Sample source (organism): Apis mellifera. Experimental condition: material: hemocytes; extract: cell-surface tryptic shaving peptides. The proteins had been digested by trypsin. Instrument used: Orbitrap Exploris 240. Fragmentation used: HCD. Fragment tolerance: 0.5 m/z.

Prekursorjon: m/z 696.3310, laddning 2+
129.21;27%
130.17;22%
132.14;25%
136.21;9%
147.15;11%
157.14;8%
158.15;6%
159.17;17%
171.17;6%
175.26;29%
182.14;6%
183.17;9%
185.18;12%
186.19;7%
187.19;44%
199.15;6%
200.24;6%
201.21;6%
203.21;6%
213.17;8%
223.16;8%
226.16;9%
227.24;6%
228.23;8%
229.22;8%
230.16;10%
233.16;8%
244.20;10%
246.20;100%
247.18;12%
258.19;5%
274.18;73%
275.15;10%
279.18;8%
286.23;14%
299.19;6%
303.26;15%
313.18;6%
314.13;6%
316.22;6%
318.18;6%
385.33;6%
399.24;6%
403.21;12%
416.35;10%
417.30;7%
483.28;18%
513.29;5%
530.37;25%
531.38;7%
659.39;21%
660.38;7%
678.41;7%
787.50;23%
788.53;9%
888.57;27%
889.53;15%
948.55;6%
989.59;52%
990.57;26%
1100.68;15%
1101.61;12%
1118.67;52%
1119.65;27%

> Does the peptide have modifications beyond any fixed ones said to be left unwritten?
No, none to report.

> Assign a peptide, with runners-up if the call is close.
{"SWETTQENLQR": "99%"}

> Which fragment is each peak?
  157.14 y1-H2O
  159.17 imm. W
  175.26 y1
  246.20 a2
  274.18 b2
  286.23 y2-NH3
  303.26 y2
  399.24 y3-NH3
  403.21 b3
  416.35 y3
  513.29 y4-NH3
  530.37 y4
  531.38 y4 M+1
  659.39 y5
  660.38 y5 M+1
  787.50 y6
  788.53 y6 M+1
  888.57 y7
  889.53 y7 M+1
  948.55 a8
  989.59 y8
  990.57 y8 M+1
  1100.68 y9-H2O
  1118.67 y9
  1119.65 y9 M+1

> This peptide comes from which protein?
Heterogeneous nuclear ribonucleoprotein 27C isoform X1 (LOC409961, A0A7M7GR07), residues 21 to 31.

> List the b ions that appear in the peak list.
b2 and b3.

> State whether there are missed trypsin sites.
No, none.